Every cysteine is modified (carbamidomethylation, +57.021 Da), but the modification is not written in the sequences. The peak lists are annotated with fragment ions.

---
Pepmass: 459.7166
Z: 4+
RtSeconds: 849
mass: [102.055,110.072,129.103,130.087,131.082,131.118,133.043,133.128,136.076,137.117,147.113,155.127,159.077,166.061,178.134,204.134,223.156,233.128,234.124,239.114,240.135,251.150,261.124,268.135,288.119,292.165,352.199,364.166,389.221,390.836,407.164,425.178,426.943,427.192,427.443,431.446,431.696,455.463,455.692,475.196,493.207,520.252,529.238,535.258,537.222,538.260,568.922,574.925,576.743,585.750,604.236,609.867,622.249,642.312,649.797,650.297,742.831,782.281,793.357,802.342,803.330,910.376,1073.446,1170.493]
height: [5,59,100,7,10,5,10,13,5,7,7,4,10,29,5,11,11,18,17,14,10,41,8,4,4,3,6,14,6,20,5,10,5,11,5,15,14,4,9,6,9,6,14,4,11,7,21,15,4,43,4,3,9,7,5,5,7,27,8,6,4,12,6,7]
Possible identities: none found
Measured neutral mass: 1834.837 Da

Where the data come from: Organism(s): Homo sapiens. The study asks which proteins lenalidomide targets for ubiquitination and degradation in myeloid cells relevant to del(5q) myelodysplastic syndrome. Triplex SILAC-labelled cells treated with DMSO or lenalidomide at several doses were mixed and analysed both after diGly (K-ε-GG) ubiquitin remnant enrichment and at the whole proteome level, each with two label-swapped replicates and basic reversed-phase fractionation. Sample details: extract: whole proteome; method: triplex SILAC (light/medium/heavy), basic reversed-phase fractionation, Q Exactive; silac mix: light DMSO, medium lenalidomide 1 uM, heavy lenalidomide 10 uM; fraction: 11. The sample was digested using trypsin. Fragmentation technique: HCD.